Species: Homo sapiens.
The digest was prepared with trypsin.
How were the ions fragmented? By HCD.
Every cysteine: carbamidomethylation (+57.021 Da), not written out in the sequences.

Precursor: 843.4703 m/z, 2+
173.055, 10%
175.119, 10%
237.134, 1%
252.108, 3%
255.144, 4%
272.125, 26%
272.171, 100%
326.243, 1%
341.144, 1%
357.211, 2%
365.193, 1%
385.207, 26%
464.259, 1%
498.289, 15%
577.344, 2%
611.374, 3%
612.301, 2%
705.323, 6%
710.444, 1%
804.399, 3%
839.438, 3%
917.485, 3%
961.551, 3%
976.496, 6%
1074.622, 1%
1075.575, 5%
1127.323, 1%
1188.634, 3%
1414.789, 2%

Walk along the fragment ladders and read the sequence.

The precursor m/z of 843.4703 at charge 2+ translates to a neutral mass of 1684.926 Da.

y series read C-terminus first; origin at water plus a proton (19.018):
y1 175.119: +156.101 = R
y2 272.171: +97.052 = P
y? 612.301: +340.130 = an unresolved gap
y? 839.438: +227.137 = tentatively A + R, or L/I + N, or Q + V, order unknown
y? 976.496: +137.058 = H
y? 1075.575: +99.079 = V
Beyond the last y ion, up to the whole peptide (MH+): 610.36 = an unresolved gap

b ladder as read from the N-terminus, with a proton (1.007) as the base:
b? 173.055: +172.048 = tentatively D + G, order unknown
b? 272.125: +99.070 = V
b? 385.207: +113.082 = L/I
b? 498.289: +113.082 = L/I
b? 611.374: +113.085 = L/I
b? 710.444: +99.070 = V
b? 961.551: +251.107 = tentatively H + N, order unknown
b? 1074.622: +113.071 = L/I

From b 961.551, y 839.438 and the neutral mass: 114.05 = N

These steps get as far as [gap 172.048]VLLLVHNL[gap 340.130]PR, leaving the gaps open. Leu and Ile weigh the same, so both are written L.

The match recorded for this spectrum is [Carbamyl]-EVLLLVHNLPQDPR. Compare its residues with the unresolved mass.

The gap of 172.048 is [Carbamyl]-E, calculated 172.048.
The gap of 340.130 is PQD, calculated 340.138.
Peptide mass: 1684.926 Da (calculated).

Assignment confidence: 99%
Peak annotations: 173.055 (b1) | 175.119 (y1) | 237.134 (internal-VH) | 252.108 (internal-HN) | 255.144 (y2-NH3) | 272.125 (b2) | 272.171 (y2) | 326.243 (internal-VLL) | 341.144 (internal-PQD) | 357.211 (a3) | 365.193 (internal-HNL) | 385.207 (b3) | 464.259 (internal-LVHN) | 498.289 (b4) | 577.344 (b10-H2O²⁺) | 611.374 (b5) | 612.301 (y5) | 710.444 (b6) | 839.438 (y7) | 961.551 (b8) | 976.496 (y8) | 1074.622 (b9) | 1075.575 (y9) | 1188.634 (y10) | 1414.789 (b12)